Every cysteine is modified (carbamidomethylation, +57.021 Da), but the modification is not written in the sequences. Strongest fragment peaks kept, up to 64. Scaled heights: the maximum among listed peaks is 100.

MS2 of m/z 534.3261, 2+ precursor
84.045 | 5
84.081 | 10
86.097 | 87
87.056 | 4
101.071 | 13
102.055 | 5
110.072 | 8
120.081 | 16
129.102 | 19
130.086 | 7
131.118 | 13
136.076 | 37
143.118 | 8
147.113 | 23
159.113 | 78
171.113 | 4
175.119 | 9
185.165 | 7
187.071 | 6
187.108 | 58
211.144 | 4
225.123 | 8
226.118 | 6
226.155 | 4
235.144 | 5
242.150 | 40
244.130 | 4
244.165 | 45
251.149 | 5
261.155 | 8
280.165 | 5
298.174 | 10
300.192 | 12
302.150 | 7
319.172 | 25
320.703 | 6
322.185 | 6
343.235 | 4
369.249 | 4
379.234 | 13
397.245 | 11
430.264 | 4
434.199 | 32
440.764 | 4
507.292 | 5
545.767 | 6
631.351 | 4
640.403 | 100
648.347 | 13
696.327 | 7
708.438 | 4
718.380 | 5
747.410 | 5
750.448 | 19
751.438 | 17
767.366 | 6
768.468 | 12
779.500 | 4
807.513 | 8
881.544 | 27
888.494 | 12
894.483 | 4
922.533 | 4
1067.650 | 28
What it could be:
  SVIQPLSVPK (confidence 99%)
Chemical formula: C49H86N12O14
Calculated mass: 1066.6386 Da
Mass error: -0.9 ppm
Intensity explained: 67%
Bond coverage: 7 of 9
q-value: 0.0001
Precursor neutral mass: 1066.638 Da
Order not shown by the fragments: S1-V2, P5-L6
Interpreted peaks: immonium Q-NH3 at 84.05, immonium K-NH3 at 84.08, immonium L/I at 86.10, immonium Q at 101.07, y1-H2O at 129.10, y1-NH3 at 130.09, y1 at 147.11, a2 at 159.11, b2 at 187.11, PL internal at 211.14, QP internal at 226.12, y2-H2O at 226.16, IQ internal at 242.15, y2 at 244.17, PLS-H2O internal at 280.17, PLS internal at 298.17, b3 at 300.19, y6(2+) at 320.70, y3 at 343.24, PLSV internal at 397.25, y4 at 430.26, b5-H2O at 507.29, y6 at 640.40, y7-H2O at 750.45, y7-NH3 at 751.44, y7 at 768.47, y8 at 881.54, precursor at 1067.65

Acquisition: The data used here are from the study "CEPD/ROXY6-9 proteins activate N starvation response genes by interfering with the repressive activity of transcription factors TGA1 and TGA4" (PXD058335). The material is from Arabidopsis thaliana. Recorded for this sample: strain: Col-0; material: root; treatment: biotin 150 µM, 1 h; extract: streptavidin pull-down of biotinylated proteins. Enzyme: trypsin. Which instrument? Q Exactive HF. Multiply charged fragments may be listed at their singly charged m/z, since the data were charge-deconvoluted.